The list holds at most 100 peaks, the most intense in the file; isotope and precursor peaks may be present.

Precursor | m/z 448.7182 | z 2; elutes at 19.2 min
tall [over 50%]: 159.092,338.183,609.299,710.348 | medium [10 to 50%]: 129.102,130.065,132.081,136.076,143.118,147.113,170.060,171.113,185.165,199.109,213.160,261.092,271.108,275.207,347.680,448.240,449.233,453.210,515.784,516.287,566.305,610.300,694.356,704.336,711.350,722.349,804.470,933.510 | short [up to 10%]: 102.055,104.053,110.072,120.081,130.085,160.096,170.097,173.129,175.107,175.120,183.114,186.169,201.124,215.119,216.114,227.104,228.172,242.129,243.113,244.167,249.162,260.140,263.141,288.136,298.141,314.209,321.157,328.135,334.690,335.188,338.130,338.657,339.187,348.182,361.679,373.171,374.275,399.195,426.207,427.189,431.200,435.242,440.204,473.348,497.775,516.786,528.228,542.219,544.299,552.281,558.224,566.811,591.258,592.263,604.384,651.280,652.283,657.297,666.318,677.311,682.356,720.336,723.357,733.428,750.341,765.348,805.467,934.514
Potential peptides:
- WTGVDYR (99%)
Chemical formula: C41H57N11O12; Calculated mass: 895.4188 Da; Mass error: +3.4 ppm; Share of listed intensity explained: 36%; Bond coverage: 6 of 6; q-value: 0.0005
What each peak is:
immonium Y: 136.076
immonium W: 159.092
immonium W 13C: 160.096
y1: 175.120
a2: 260.140
b2: 288.136
y2-NH3: 321.157
y2: 338.183
y2 13C: 339.187
internal TGVD: 373.171
b4-H2O: 426.207
precursor-NH3^2: 440.204
y3: 453.210
y4: 552.281
y5: 609.299
y5 13C: 610.300
y6: 710.348
y6 13C: 711.350
Likely co-fragmented peptide: LVTPEAEMVVKK (3+, m/z 448.59): y1 147.113, b2 213.160, y2 275.207, b3 314.209, y3 374.275, y4 473.348, y5 604.384, y6 733.428, y7 804.470, y8 933.510

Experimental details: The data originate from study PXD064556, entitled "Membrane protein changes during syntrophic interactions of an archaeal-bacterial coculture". Organisms in this study: Nitratidesulfovibrio vulgaris str. Hildenborough and Methanococcus maripaludis S2. Conditions of this sample: treatment: monoculture; material: whole cells; medium: CCMA medium, anaerobic, 37 °C; time: stationary phase. The proteins were cleaved with trypsin. The mass spectrometer used was Orbitrap Exploris 480, with HCD as the fragmentation method.